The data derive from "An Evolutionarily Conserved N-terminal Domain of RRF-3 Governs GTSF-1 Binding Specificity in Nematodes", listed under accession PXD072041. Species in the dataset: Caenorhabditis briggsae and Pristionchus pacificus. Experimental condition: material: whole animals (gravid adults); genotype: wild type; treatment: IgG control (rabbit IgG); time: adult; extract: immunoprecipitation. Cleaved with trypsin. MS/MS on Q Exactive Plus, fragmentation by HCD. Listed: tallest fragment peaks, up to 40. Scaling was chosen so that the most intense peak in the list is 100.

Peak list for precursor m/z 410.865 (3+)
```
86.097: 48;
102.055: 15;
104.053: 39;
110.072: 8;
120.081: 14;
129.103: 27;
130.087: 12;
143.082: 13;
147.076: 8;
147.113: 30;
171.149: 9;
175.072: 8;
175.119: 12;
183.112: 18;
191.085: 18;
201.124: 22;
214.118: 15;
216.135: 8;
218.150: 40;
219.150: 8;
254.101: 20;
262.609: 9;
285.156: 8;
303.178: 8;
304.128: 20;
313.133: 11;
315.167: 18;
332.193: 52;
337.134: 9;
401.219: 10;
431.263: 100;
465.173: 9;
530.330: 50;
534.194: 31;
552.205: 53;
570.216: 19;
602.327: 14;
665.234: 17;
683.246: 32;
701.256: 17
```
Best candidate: EDHTSMVVNAK (0.99)
PTMs: none
Chemical formula: C50H83N15O19S
Calculated mass: 1229.5710 Da
Backbone bonds with an ion: 6 of 10
Residues whose order the peaks leave open: E1-S5
Assigned peaks:
147.113 y1
218.150 y2
332.193 y3
431.263 y4
216.135 y4(2+)
530.330 y5
570.216 b5
701.256 b6
129.103 y1-H2O
130.087 y1-NH3
201.124 y2-NH3
315.167 y3-NH3
465.173 b4-H2O
552.205 b5-H2O
683.246 b6-H2O
102.055 a1
214.118 int(VN)
285.156 int(VNA)
104.053 imm(M)
110.072 imm(H)